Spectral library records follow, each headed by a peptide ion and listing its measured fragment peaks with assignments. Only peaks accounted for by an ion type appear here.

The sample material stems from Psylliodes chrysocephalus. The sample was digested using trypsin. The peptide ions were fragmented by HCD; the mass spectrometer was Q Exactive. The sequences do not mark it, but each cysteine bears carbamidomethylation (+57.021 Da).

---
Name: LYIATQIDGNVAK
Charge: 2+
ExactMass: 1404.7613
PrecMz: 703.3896
peak_list:
  101.0715: 0.07  # imm(Q)
  129.1023: 0.14  # y1-18
  130.0865: 0.05  # y1-17
  136.0757: 0.37  # imm(Y)
  147.1126: 0.11  # y1
  157.1334: 0.05  # int(IA-28)
  185.1285: 0.07  # int(IA)
  201.1232: 0.05  # y2-17
  218.1498: 0.08  # y2
  230.1132: 0.06  # int(TQ)
  249.1596: 0.86  # a2
  277.1544: 1.00  # b2
  317.2173: 0.05  # y3
  348.1920: 0.06  # int(YIA)
  390.2392: 0.21  # b3
  461.2781: 0.06  # b4
  473.2535: 0.05  # y9^2
  488.2826: 0.20  # y5
  499.7681: 0.06  # y10-18^2
  556.3091: 0.09  # y11-18^2
  603.3093: 0.25  # y6
  716.3949: 0.24  # y7
  827.4268: 0.08  # y8-17
  844.4532: 0.13  # y8
  945.4984: 0.35  # y9
  998.5305: 0.06  # y10-18
  1016.5371: 0.47  # y10
  1129.6221: 0.24  # y11
Probability correct: 99%

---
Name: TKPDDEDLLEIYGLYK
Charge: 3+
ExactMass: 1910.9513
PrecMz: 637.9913
peak_list:
  136.0757: 0.74  # imm(Y)
  143.1178: 0.22  # int(GL-28)
  147.1127: 0.37  # y1
  171.1125: 0.09  # int(GL)
  199.1804: 0.34  # int(LL-28)
  201.1229: 0.19  # int(DL-28)
  215.1390: 0.70  # int(LE-28)
  227.1756: 0.16  # int(LL)
  229.1178: 0.17  # int(DL)
  230.1491: 0.24  # b2
  243.1338: 0.54  # int(LE)
  245.0759: 0.10  # int(DE)
  310.1761: 0.65  # y2
  328.1129: 0.15  # int(PDD)
  334.1761: 0.28  # int(IYG)
  342.2025: 0.16  # int(DLL)
  423.2582: 0.10  # y3
  457.1570: 0.19  # int(PDDE)
  463.2180: 0.15  # int(EIYG)
  480.2814: 0.64  # y4
  572.1828: 0.56  # int(PDDED)
  643.3456: 0.94  # y5
  685.2648: 0.24  # int(PDDEDL)
  756.4313: 0.72  # y6
  801.3248: 0.69  # b7
  867.4583: 0.19  # y7-18
  885.4722: 1.00  # y7
  896.3930: 0.10  # b8-18
  914.4040: 0.72  # b8
  998.5570: 0.28  # y8
  1027.4902: 0.17  # b9
  1156.5363: 0.23  # b10
Probability correct: 99%

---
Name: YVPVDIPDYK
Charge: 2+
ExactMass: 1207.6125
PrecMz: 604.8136
peak_list:
  84.0812: 0.16  # imm(K-17)
  86.0969: 0.49  # imm(L/I)
  129.1022: 0.28  # y1-18
  130.0863: 0.15  # y1-17
  136.0756: 0.85  # imm(Y)
  147.1125: 0.32  # y1
  169.1335: 0.57  # int(VP-28)
  197.1283: 0.29  # int(VP)
  201.1235: 0.19  # int(DI-28)
  213.0867: 0.11  # int(PD)
  229.1174: 0.07  # int(DI)
  235.1439: 1.00  # a2
  263.1382: 0.20  # b2
  310.1757: 0.70  # y2
  312.1547: 0.31  # int(PVD)
  376.1498: 0.03  # int(PDY)
  425.2423: 0.23  # int(PVDI)
  473.7473: 0.88  # y8^2
  504.2450: 0.06  # y4-18
  522.2556: 0.64  # y4
  635.3393: 0.15  # y5
  637.3193: 0.17  # int(PVDIPD)
  750.3657: 0.45  # y6
  849.4338: 0.17  # y7
  946.4880: 0.44  # y8
Probability correct: 99%

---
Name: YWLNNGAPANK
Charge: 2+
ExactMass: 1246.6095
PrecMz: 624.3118
peak_list:
  129.1024: 0.23  # y1-18
  136.0756: 0.57  # imm(Y)
  147.1124: 0.23  # y1
  159.0918: 0.24  # imm(W)
  261.1546: 0.17  # y2
  283.1402: 0.09  # int(PAN)
  322.1548: 0.89  # a2
  350.1494: 0.78  # b2
  412.2191: 0.14  # y4-17
  429.2453: 1.00  # y4
  557.3041: 0.20  # y6
  671.3471: 0.14  # y7
  768.3680: 0.09  # y8-17
  785.3903: 0.43  # y8
  881.4533: 0.09  # y9-17
  898.4734: 0.61  # y9
Probability correct: 99%

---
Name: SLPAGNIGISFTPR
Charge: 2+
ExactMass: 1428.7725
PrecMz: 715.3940
peak_list:
  120.0812: 0.03  # imm(F)
  141.1022: 0.16  # int(PA-28)
  169.0972: 0.20  # int(PA)
  173.1284: 0.34  # a2
  175.1188: 0.04  # y1
  201.1232: 0.10  # b2
  226.1187: 0.10  # int(PAG)
  255.1453: 0.03  # y2-17
  272.1716: 0.11  # y2
  298.1745: 0.03  # b3
  340.1613: 0.25  # int(PAGN)
  373.2197: 0.07  # y3
  408.2243: 0.06  # b5-18
  453.2451: 0.18  # int(PAGNI)
  520.2894: 0.05  # y4
  606.3282: 0.08  # y12-18^2
  606.8240: 0.11  # y12-17^2
  607.3199: 0.33  # y5
  615.3353: 1.00  # y12^2
  671.8795: 0.02  # y13^2
  693.3550: 0.03  # b8-17
  720.4019: 0.10  # y6
  777.4257: 0.68  # y7
  890.5100: 0.15  # y8
  1004.5503: 0.10  # y9
  1061.5736: 0.28  # y10
  1115.5861: 0.04  # y11-17
  1132.6122: 0.17  # y11
  1229.6630: 0.23  # y12
Probability correct: 99%